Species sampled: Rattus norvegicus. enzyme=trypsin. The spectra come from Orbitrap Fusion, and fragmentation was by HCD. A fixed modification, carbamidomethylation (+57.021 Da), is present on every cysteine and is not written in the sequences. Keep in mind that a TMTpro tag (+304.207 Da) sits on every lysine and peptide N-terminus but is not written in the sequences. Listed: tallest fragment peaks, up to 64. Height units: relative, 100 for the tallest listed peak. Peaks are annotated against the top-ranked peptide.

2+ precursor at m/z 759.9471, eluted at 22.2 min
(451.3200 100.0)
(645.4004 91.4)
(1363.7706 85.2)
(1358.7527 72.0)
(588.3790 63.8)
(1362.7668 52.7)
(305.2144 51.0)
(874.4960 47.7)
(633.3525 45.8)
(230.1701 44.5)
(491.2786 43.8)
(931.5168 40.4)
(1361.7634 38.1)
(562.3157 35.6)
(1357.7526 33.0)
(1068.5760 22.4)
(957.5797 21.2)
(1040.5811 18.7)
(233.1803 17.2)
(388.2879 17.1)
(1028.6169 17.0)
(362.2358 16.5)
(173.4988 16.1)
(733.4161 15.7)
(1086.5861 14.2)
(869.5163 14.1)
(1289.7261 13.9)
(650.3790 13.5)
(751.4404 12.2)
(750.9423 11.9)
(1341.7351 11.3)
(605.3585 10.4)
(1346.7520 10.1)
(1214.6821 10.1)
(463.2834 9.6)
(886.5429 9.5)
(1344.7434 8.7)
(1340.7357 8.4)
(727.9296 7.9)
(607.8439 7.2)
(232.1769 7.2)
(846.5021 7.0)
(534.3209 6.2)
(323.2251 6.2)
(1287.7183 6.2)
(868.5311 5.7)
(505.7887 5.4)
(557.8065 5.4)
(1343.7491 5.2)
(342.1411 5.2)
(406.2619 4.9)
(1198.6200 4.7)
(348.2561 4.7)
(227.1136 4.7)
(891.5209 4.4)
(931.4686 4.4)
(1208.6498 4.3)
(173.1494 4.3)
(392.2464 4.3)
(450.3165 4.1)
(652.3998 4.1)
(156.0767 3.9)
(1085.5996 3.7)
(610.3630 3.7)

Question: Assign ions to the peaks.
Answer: {"tag ion": 305.2144, "b(1)+": 362.2358, "y(1)+": 451.3200, "a(2)+": 463.2834, "b(2)+": 491.2786, "a(3)+": 534.3209, "b(3)+": 562.3157, "y(2)+": 588.3790, "a(4)+": 605.3585, "b(4)+": 633.3525, "y(3)+": 645.4004, "p-H2O++": 750.9423, "p-NH3++": 751.4404, "a(6)+": 846.5021, "y(5)-NH3+": 869.5163, "b(6)+": 874.4960, "y(5)+": 886.5429, "b(7)+": 931.5168, "y(6)+": 957.5797, "y(7)+": 1028.6169, "a(8)+": 1040.5811, "b(8)+": 1068.5760}

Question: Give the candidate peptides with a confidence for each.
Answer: GEAAQLGHK
Confidence: 99%
Other candidates: none found

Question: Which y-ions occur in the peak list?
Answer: y1, y2, y3, y5, y6 and y7.